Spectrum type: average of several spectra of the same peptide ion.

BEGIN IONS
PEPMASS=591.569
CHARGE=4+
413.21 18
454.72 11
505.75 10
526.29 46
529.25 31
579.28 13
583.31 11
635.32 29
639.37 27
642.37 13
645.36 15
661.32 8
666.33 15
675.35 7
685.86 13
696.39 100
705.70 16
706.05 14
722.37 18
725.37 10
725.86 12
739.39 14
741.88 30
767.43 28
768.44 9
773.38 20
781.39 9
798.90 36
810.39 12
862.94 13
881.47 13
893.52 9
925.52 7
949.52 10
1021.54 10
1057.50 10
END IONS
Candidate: FTSMDKPLHVLVNNAGLLEHK
Estimated confidence: very strong
Other possibilities: none close
Mods: none
Elemental formula: C106H171N29O30S
Bonds covered: 10 of 20
Fragment annotation:
y3	413.21
y4	526.29
y5	639.37
y6	696.39
y7	767.43
y8	881.47
y19+++	705.70
y20+++	739.39
b9	1057.50
b9++	529.25
b11++	635.32
b13++	741.88
b14++	798.90
b16++	862.94
y12-NH3++	645.36
y19+++ isotope	706.05
y7 isotope	768.44

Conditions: The analysed material came from Zea mays. The experiment used CID for fragmentation.